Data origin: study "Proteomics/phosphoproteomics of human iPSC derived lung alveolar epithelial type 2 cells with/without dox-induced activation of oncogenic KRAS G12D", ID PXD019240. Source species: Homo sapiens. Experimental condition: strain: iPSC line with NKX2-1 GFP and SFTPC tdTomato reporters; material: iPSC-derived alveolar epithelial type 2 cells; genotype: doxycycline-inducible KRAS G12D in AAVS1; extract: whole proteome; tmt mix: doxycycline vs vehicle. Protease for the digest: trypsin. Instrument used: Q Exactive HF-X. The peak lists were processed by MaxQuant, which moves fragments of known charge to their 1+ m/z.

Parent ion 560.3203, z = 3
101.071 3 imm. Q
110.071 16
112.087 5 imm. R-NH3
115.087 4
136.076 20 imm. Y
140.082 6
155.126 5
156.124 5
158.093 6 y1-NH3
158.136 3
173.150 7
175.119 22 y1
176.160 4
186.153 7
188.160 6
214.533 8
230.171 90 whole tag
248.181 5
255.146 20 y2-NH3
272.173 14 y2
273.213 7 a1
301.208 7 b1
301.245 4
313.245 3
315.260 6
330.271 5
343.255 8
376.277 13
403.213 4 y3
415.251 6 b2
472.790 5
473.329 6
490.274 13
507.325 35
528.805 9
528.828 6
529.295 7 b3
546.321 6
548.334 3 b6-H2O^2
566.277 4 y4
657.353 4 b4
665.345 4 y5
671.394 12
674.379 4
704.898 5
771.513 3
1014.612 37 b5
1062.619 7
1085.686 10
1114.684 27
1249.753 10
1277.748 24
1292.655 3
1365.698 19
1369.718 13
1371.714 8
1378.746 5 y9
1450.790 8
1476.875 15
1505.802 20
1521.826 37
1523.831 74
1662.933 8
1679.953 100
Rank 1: (tmt)-ANNQK(tmt)VYMPR
Estimated confidence: 0.99
Lower-ranked matches: none found
Calculated mass: 1677.9390 Da
Precursor mass error: +0.0 ppm
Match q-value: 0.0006
Taxon: Homo sapiens
Precursor neutral mass: 1677.939 Da